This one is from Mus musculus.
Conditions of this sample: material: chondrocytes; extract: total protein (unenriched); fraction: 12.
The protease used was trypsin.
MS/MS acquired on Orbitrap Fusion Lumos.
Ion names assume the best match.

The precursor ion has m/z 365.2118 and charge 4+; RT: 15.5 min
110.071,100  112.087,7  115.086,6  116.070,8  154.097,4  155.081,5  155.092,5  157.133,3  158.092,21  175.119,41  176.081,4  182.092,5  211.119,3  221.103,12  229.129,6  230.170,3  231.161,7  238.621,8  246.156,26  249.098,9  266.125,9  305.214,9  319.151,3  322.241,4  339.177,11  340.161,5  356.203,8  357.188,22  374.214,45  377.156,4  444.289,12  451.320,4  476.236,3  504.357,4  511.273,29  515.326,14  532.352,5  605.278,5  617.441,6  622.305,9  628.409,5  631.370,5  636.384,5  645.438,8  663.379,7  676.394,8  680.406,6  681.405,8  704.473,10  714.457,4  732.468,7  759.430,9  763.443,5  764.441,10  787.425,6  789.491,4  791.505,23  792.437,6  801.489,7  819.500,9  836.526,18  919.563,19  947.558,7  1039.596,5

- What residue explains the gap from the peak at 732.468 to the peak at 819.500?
  With a residue mass of 87.032, serine (S) matches the gap of 87.032.

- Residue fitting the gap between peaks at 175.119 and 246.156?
  Gap 71.037: alanine (A), residue mass 71.037.

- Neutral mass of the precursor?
  By the relation M = (m/z − 1.00728) × 4, M is 1456.818 Da.

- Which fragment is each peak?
  175.119 (y1), 246.156 (y2), 374.214 (y3), 511.273 (y4), 231.161 (b1++), 532.352 (b2), 645.438 (b3), 732.468 (b4), 819.500 (b5), 947.558 (b6), 158.092 (y1-NH3), 229.129 (y2-NH3), 356.203 (y3-H2O), 357.188 (y3-NH3), 622.305 (y5-NH3), 515.326 (b2-NH3), 628.409 (b3-NH3), 714.457 (b4-H2O), 801.489 (b5-H2O), 504.357 (a2), 617.441 (a3), 704.473 (a4), 791.505 (a5), 919.563 (a6), 266.125 (int(QH)), 110.071 (immonium H), 112.087 (immonium R-NH3), 305.214 (intact tag)

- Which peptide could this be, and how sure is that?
  [TMTpro]-RALSSQHQAR
How sure: almost certain

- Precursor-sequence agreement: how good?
  With a calculated m/z of 365.2119, the error comes to -0.2 ppm.

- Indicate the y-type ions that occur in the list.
  y1, y2, y3 and y4.

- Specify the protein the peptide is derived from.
  Endoplasmic reticulum chaperone BiP (Hspa5, P20029), residues 298 to 307.

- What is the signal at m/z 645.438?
  The ion b3 accounts for m/z 645.438: the first 3 residues (RAL), charge 1+.